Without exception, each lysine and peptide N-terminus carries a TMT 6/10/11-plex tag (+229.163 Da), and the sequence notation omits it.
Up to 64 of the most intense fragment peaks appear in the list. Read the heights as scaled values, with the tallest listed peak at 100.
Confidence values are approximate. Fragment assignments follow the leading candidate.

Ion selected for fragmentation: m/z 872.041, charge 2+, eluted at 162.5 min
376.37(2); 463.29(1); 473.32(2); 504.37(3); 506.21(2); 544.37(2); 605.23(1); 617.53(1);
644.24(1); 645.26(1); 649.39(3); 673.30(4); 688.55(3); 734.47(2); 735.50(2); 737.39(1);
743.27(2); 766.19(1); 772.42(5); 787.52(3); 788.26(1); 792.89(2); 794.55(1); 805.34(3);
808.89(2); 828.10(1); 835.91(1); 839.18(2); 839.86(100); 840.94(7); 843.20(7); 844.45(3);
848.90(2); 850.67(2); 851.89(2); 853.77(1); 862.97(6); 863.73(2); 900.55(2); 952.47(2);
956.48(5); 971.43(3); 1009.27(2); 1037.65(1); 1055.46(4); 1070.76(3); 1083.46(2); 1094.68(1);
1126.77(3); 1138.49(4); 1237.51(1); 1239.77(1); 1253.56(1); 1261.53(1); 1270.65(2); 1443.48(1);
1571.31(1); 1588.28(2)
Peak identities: y1+ 376.37 | y2+ 504.37 | b5+ 673.30 | y4+ 688.55 | b6+ 772.42 | y5+ 787.52 | prec-H2O++ 862.97 | b8+ 956.48 | b9+ 1055.46 | y8+ 1070.76 | b10+ 1126.77
Peptide candidates:
  AATAEVAIVAIQK	99%
Theoretical neutral mass: 1742.0708 Da
Matched intensity: 18%
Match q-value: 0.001
Order taken from the database: A1-E5, A7-I8

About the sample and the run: Digest: trypsin. Note that the data were acquired on Orbitrap Fusion Lumos with CID fragmentation. Fragment tolerance: 0.5 m/z.